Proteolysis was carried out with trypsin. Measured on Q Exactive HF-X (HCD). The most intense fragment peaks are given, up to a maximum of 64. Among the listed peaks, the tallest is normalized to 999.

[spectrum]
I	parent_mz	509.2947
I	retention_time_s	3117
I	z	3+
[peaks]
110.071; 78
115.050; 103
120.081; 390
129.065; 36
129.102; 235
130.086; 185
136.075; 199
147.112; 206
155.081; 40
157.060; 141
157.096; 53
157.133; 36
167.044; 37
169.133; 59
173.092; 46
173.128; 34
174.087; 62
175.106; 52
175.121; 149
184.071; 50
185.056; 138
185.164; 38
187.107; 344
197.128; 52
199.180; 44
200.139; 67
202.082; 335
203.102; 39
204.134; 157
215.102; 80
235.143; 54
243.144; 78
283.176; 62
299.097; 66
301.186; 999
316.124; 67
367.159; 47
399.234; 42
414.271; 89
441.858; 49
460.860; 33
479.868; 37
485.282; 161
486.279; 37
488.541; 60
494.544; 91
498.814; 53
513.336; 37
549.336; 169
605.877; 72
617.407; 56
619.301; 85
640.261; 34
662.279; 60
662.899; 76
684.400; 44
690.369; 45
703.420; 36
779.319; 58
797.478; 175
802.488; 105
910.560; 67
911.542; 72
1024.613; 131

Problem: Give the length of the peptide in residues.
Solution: Residues: 14.

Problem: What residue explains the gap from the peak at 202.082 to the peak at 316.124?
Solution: The residue mass of asparagine (N) is 114.043, which matches the gap of 114.042.

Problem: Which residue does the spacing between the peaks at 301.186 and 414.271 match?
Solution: Observed 113.085, residue mass 113.084, matched to leucine or isoleucine (L/I).

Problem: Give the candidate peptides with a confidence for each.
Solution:
* SNNLTDRIVVIPGK, almost certain, 99%

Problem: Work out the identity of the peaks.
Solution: y1-H2O (129.102) | y1-NH3 (130.086) | y1 (147.112) | internal PG (155.081) | a2 (174.087) | b2-H2O (184.071) | b2-NH3 (185.056) | y2-NH3 (187.107) | b2 (202.082) | y2 (204.134) | y3-H2O (283.176) | b3-NH3 (299.097) | y3 (301.186) | b3 (316.124) | y4 (414.271) | y9(2+) (498.814) | y5 (513.336) | y10(2+) (549.336) | y11(2+) (605.877) | y12(2+) (662.899)